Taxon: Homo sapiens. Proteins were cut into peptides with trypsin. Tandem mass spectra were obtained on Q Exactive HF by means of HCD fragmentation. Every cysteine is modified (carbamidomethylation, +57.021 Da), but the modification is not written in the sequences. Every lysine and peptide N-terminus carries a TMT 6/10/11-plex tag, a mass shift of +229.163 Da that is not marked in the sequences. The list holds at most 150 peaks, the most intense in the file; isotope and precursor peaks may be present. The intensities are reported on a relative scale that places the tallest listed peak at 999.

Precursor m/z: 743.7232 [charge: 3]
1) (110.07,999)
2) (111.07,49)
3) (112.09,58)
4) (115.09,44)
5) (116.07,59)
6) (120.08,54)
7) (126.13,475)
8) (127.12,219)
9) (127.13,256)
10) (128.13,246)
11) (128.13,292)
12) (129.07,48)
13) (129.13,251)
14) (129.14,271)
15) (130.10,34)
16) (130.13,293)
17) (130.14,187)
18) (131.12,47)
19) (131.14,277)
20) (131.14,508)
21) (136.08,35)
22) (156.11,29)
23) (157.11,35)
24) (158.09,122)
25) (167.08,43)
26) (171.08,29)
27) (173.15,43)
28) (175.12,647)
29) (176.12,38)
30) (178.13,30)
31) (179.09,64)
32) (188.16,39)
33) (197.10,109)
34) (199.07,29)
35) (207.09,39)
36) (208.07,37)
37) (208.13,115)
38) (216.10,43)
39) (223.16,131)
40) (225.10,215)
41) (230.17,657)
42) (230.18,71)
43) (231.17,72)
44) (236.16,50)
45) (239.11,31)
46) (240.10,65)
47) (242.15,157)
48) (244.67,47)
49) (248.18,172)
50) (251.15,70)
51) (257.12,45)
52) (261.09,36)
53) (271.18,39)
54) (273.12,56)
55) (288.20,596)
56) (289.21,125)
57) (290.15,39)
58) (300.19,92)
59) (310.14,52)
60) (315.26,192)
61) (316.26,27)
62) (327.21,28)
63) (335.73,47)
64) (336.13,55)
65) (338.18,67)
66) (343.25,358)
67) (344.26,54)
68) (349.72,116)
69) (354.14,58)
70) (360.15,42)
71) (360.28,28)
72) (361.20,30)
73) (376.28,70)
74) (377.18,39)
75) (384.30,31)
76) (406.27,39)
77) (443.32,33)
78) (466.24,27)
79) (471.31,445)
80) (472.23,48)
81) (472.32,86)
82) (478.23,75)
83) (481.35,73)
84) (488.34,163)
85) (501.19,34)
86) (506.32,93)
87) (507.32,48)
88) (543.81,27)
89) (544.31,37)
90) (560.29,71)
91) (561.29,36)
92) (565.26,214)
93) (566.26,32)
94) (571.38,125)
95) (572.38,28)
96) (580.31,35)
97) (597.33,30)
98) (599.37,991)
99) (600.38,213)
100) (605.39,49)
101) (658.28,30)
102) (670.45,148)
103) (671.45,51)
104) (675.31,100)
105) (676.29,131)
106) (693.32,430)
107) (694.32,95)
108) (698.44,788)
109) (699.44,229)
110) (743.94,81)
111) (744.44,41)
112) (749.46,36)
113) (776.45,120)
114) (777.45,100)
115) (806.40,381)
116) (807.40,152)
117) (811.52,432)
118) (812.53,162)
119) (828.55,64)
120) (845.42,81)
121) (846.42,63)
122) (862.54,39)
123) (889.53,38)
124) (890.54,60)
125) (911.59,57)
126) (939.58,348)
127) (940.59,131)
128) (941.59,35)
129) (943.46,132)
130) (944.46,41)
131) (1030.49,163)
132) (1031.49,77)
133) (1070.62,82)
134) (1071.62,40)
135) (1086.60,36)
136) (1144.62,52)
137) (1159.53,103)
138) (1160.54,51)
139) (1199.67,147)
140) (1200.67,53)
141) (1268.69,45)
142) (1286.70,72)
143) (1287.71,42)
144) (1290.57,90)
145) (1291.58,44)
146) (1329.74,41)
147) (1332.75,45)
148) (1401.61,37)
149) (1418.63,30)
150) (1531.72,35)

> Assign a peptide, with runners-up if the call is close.
1) LQQVLQMESHIQSTSDR [confident]

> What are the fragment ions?
110.07: imm(H), 599.37: b3, 698.44: b4, 230.17: whole tag, 175.12: y1, 131.14: reporter, 126.13: reporter, 471.31: b2, 811.52: b5, 693.32: y6, 806.40: y7, 343.25: b1, 939.58: b6, 130.13: reporter, 128.13: reporter, 131.14: reporter, 129.14: reporter, 127.13: reporter, 129.13: reporter, 128.13: reporter, 699.44: b4 M+1, 127.12: reporter, 225.10: int SH, 565.26: y5, 600.38: b3 M+1, 315.26: a1, 130.14: reporter, 1030.49: y9, 812.53: b5 M+1, 242.15: int LQ, 807.40: y7 M+1, 670.45: a4, 1199.67: b8, 943.46: y8, 223.16: int HI-CO, 940.59: b6 M+1, 676.29: y6-NH3, 571.38: a3, 158.09: y1-NH3, 197.10: int SH-CO, 1159.53: y10, 675.31: y6-H2O, 694.32: y6 M+1, 1290.57: y11, 472.32: b2 M+1, 1070.62: b7, 1031.49: y9 M+1, 478.23: y4, 231.17: whole tag M+1, 1286.70: b9, 251.15: int HI, 338.18: int SHI, 354.14: int ESH, 112.09: imm(R-NH3), 911.59: a6, 273.12: y2-NH3, 336.13: int ESH-H2O, 344.26: b1 M+1, 1200.67: b8 M+1, 1160.54: y10 M+1, 671.45: a4 M+1, 111.07: imm(H) M+1, 472.23: y8++, 1268.69: b9-H2O, 257.12: int QQ, 1291.58: y11 M+1, 216.10: int QS, 360.15: y3-NH3, 1287.71: b9 M+1, 944.46: y8 M+1, 1071.62: b7 M+1, 207.09: int SH-H2O, 290.15: y2, 377.18: y3, 176.12: y1 M+1, 1401.61: y12-NH3, 261.09: int ME, 157.11: y1-H2O, 1531.72: y13, 941.59: b6 M+2, 443.32: a2, 566.26: y5 M+1, 1418.63: y12, 572.38: a3 M+1, 316.26: a1 M+1, 466.24: int SHIQ